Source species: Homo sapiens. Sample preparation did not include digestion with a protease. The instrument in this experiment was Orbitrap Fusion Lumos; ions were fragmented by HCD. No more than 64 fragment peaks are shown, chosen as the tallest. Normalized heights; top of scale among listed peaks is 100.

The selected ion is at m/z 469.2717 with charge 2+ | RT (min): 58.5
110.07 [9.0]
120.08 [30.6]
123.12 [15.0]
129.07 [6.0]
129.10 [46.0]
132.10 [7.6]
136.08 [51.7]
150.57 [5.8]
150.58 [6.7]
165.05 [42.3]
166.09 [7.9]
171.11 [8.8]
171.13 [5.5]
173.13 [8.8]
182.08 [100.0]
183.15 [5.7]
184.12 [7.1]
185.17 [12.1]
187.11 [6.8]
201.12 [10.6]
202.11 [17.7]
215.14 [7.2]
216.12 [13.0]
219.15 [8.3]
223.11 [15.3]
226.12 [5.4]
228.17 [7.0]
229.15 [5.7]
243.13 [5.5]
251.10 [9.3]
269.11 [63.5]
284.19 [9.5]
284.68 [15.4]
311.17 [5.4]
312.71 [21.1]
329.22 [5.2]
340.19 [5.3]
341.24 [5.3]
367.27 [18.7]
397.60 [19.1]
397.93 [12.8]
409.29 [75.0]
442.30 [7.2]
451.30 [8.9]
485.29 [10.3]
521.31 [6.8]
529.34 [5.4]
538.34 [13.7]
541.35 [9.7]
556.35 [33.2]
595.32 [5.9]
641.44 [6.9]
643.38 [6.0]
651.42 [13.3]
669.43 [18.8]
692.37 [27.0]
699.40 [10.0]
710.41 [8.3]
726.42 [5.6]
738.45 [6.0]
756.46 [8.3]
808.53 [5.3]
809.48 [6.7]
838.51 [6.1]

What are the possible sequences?
GAVKLSISY
Confidence: 0.99
Other contenders: none close

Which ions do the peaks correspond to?
| m/z | ion |
|---|---|
| 129.07 | b2 |
| 136.08 | Imm-Y |
| 182.08 | y1 |
| 251.10 | y2-H2O |
| 269.11 | y2 |
| 329.22 | KLS internal |
| 442.30 | KLSI internal |
| 451.30 | b5-H2O |
| 538.34 | b6-H2O |
| 556.35 | b6 |
| 641.44 | a7 |
| 651.42 | b7-H2O |
| 669.43 | b7 |
| 710.41 | y6 |
| 738.45 | b8-H2O |
| 756.46 | b8 |
| 809.48 | y7 |

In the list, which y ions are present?
y1, y2, y6 and y7.